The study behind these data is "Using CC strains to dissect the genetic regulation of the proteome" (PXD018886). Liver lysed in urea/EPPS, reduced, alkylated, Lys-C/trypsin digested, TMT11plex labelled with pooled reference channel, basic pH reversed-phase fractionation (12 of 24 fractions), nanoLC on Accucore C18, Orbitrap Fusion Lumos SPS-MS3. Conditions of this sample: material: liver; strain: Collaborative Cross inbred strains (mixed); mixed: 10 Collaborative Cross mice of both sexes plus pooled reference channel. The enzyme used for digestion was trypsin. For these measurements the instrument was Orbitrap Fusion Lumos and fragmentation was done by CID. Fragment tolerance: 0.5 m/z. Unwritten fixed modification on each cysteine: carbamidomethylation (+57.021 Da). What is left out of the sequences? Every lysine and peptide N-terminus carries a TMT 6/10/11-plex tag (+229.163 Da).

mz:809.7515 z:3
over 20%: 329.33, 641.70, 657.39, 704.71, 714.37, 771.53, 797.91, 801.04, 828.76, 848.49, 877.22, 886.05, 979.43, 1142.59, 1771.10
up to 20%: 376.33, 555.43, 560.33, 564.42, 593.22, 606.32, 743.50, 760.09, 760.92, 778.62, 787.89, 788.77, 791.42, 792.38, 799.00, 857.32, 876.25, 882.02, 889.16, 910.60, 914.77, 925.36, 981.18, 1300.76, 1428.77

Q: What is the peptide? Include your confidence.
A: {"LGGLDYMYSAQGNGGGPPSK": "99%"}

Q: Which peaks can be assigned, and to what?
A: {"376.33": "y1", "560.33": "y3", "657.39": "y4", "329.33": "y4 2+", "714.37": "y5", "771.53": "y6", "564.42": "y10 2+", "848.49": "b6", "979.43": "b7", "1142.59": "b8", "1300.76": "b10", "1428.77": "b11", "743.50": "b12 2+", "857.32": "b15 2+", "1771.10": "b16", "886.05": "b16 2+", "555.43": "y10-H2O 2+", "791.42": "b13-H2O 2+", "877.22": "b16-H2O 2+", "828.76": "b14 2+ or y7", "925.36": "b17-H2O 2+ or y8-NH3"}

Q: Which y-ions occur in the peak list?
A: y1, y3, y4, y5, y6 and y10.

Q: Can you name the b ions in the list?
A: b6, b7, b8, b10, b11, b12, b15 and b16.

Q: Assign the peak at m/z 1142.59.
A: At m/z 1142.59 the ion is b8, which denotes the first 8 residues (LGGLDYMY), charge 1+.